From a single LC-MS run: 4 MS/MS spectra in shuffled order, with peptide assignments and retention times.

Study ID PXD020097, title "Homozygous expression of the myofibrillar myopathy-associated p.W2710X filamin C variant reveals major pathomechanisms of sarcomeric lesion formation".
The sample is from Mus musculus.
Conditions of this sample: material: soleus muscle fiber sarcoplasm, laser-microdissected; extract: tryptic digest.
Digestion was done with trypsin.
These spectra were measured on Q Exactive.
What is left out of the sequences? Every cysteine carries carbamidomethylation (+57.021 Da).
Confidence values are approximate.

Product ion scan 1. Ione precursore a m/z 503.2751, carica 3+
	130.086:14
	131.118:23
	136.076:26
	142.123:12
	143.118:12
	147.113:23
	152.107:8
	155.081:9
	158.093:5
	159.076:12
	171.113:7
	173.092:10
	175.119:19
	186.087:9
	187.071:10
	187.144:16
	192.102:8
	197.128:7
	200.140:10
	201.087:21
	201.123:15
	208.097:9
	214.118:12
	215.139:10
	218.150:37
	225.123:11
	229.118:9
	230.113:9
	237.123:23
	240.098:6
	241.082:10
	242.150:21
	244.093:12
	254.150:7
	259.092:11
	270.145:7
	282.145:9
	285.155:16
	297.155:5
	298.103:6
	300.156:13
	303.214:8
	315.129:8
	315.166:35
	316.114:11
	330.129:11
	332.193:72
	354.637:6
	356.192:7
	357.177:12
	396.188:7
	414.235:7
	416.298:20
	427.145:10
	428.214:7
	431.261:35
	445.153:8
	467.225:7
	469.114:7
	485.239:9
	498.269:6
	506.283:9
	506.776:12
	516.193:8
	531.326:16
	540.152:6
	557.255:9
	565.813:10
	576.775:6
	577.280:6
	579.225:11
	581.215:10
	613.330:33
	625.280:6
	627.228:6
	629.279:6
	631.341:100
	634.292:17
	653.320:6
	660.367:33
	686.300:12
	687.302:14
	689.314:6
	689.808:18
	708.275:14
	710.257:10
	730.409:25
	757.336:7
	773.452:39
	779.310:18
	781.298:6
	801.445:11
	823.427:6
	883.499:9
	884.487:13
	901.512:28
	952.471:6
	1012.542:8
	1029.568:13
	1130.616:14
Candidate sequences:
1. LTYTQQLEDLKR, probability 99%
Annotation: 136.076 imm. Y; 158.093 y1-NH3; 175.119 y1; 187.144 a2; 197.128 b2-H2O; 200.140 y3-NH3²⁺; 215.139 b2; 303.214 y2; 416.298 y3; 506.283 y8-H2O²⁺; 506.776 y8-NH3²⁺; 531.326 y4; 565.813 y9²⁺; 660.367 y5; 773.452 y6; 883.499 y7-H2O; 884.487 y7-NH3; 901.512 y7; 1012.542 y8-NH3; 1029.568 y8; 1130.616 y9
Elution time: 47.0 minutes

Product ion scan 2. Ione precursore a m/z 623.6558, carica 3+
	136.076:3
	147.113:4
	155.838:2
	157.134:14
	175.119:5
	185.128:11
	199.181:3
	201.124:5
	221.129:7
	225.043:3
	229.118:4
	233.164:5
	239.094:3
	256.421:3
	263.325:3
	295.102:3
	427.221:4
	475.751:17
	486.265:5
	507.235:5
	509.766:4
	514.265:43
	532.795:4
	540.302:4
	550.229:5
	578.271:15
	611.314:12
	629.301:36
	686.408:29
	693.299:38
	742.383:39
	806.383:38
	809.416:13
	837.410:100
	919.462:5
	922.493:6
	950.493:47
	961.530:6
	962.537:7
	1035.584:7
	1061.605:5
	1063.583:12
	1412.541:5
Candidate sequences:
1. DRLEPPELILDANM[Oxidation]AR, probability 99%
Annotation: 175.119 y1; 201.124 int. LD-CO; 229.118 int. LD; 475.751 b8²⁺; 486.265 a4; 507.235 y4; 514.265 b4; 578.271 y5; 611.314 b5; 629.301 y6-CH4SO; 693.299 y6; 742.383 y7-CH4SO; 806.383 y7; 809.416 a7; 837.410 b7; 919.462 y8; 950.493 b8; 1035.584 a9; 1063.583 b9
Elution time: 68.4 minutes

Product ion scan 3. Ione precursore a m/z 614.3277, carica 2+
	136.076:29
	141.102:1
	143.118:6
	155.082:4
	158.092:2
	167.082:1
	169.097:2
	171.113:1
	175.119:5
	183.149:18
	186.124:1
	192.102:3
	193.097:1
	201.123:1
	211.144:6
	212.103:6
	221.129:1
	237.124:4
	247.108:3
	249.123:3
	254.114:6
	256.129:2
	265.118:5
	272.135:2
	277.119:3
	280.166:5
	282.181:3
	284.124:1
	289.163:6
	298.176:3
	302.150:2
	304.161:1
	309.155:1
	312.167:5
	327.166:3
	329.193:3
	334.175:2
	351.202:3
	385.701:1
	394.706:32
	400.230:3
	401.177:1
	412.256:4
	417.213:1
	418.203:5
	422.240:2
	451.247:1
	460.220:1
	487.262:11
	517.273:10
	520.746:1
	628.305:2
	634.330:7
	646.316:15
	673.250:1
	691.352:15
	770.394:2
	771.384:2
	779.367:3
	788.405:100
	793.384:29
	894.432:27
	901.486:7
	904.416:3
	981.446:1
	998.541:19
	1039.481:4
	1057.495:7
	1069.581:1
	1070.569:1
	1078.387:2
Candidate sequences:
1. ASAPLPGFSAPGR, probability 99%
Annotation: 141.102 int. AP-CO; 155.082 int. PG; 158.092 y1-NH3; 169.097 int. AP; 175.119 y1; 183.149 int. PL-CO; 211.144 int. PL; 212.103 b3-H2O; 256.129 int. SAP; 282.181 int. APL; 302.150 int. PGF; 309.155 b4-H2O; 312.167 y3-NH3; 327.166 b4; 329.193 y3; 385.701 y8-H2O²⁺; 394.706 y8²⁺; 400.230 y4; 422.240 b5-H2O; 451.247 y9²⁺; 460.220 int. PGFSA; 487.262 y5; 634.330 y6; 691.352 y7; 770.394 y8-H2O; 771.384 y8-NH3; 788.405 y8; 901.486 y9; 998.541 y10; 1069.581 y11
Probably mixed in: GLYTFEVENR, 2+, precursor 614.31. Ions: 171.113 b2; 289.163 y2; 334.175 b3; 418.203 y3; 517.273 y4; 646.316 y5; 793.384 y6; 894.432 y7; 1057.495 y8
Elution time: 54.8 minutes

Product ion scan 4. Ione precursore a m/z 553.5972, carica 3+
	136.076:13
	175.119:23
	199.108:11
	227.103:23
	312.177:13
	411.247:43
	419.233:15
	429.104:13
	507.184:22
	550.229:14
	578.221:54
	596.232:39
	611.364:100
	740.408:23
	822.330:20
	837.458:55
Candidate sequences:
1. EEEHAPEPESIVHR, probability 99%
Annotation: 175.119 y1; 199.108 int. PE-CO; 227.103 int. PE; 312.177 y2; 411.247 y3; 419.233 y7²⁺; 507.184 b4-H2O; 578.221 b5-H2O; 596.232 b5; 611.364 y5; 740.408 y6; 822.330 b7; 837.458 y7
Elution time: 31.1 minutes